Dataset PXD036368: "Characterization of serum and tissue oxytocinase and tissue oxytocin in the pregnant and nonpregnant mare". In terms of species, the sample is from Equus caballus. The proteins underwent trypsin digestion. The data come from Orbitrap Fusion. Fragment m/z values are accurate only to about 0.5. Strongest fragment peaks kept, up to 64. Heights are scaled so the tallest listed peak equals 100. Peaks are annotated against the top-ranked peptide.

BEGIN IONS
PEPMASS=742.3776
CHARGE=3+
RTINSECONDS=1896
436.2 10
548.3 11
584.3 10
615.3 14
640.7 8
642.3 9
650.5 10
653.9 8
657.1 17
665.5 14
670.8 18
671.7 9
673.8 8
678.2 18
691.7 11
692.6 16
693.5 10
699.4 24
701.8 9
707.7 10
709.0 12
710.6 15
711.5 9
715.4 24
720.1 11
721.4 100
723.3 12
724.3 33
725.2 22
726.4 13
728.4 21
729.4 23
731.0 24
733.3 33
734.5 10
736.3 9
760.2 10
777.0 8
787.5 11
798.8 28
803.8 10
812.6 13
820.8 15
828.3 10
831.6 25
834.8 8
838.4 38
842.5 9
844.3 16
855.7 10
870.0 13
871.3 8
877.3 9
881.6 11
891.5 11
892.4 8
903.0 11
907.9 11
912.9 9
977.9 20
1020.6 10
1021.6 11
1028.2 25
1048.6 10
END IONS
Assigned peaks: y5 615.3, y6 728.4, y7 891.5, y8 1020.6, y10^2 640.7, y16^2 1028.2, b6 715.4, b7 844.3
Best hit: GITWKEETLM[Oxidation]EYLENPKK
Est. probability: 99%
PTMs: oxidation on M10 | Calculated monoisotopic mass: 2224.1086 Da | Intensity explained: 13% | Backbone bonds with an ion: 8 of 17 | Protein match: Cytochrome c (CYCS, P00004) | Protein positions: 57-74 | Measured neutral mass: 2224.111 Da | Order not fixed by the main ion series: G1-I2, T3-E6, L9-M10, E14-K18